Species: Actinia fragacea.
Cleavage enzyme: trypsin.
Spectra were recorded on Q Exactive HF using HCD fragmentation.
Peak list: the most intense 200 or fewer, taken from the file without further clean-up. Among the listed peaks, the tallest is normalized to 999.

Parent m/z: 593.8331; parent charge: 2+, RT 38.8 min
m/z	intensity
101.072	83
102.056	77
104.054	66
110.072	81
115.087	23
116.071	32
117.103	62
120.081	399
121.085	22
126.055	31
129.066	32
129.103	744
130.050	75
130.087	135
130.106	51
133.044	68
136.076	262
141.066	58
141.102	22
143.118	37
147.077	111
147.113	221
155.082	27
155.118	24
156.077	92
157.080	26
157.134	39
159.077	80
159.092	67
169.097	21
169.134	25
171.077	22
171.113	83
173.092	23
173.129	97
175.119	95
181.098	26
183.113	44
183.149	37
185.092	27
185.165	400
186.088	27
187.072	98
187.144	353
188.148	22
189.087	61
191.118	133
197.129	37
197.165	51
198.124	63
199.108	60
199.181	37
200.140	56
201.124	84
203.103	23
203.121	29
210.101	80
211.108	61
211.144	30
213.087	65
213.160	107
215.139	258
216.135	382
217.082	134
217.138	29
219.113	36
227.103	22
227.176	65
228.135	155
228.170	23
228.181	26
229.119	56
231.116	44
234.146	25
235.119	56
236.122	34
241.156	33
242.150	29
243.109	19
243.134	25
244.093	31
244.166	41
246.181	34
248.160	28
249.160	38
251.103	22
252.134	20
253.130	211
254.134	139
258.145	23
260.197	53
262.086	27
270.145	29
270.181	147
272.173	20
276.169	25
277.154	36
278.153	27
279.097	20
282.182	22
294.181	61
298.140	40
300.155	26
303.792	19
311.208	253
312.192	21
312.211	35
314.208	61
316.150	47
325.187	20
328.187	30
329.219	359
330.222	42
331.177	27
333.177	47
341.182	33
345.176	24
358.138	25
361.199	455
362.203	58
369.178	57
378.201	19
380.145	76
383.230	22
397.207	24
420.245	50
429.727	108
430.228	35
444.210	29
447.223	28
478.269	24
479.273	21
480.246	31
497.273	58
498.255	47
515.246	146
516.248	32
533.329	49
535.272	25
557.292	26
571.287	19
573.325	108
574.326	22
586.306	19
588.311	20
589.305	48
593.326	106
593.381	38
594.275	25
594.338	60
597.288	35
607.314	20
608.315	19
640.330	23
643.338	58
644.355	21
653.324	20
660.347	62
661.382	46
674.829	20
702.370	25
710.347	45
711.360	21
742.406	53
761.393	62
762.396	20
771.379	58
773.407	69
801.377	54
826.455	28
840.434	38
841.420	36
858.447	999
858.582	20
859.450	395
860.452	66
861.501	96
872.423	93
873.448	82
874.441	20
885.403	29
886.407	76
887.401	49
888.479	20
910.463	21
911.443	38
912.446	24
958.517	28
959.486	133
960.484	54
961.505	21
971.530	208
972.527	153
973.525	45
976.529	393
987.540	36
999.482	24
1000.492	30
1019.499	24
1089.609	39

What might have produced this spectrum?
* SKLPTALDWR | very strong

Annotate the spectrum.
175.119 = y1 +R, 361.199 = y2 +W, 589.305 = y4 +LD, 660.347 = y5 +A, 761.393 = y6 +T, 858.447 = y7 +P, 429.727 = y7++, 971.530 = y8 +L, 216.135 = b2 +SK, 329.219 = b3 +L, 840.434 = y7-H2O, 841.420 = y7-NH3, 198.124 = b2-H2O, 199.108 = b2-NH3, 311.208 = b3-H2O, 312.192 = b3-NH3, 252.134 = internal PTA-H2O, 270.145 = internal PTA, 300.155 = internal ALD, 383.230 = internal LPTA, 498.255 = internal PTALD, 159.092 = imm(W), 217.138 = b2 isotope, 312.211 = b3-H2O isotope, 330.222 = b3 isotope, 362.203 = y2 isotope, 430.228 = y7++ isotope, 762.396 = y6 isotope, 859.450 = y7 isotope, 860.452 = y7 2nd isotope, 972.527 = y8 isotope, 973.525 = y8 2nd isotope

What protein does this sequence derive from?
cathepsin X (LOC116298646, A0A6P8I3A7, Actinia tenebrosa), residues 54 to 63.

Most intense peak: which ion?
The peak at m/z 858.447 is assigned to y7, which represents the last 7 residues (PTALDWR), charge 1+.

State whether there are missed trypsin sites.
Number missed: 1, directly after K2.

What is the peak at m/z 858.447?
The ion at m/z 858.447 is y7, corresponding to the last 7 residues (PTALDWR), charge 1+.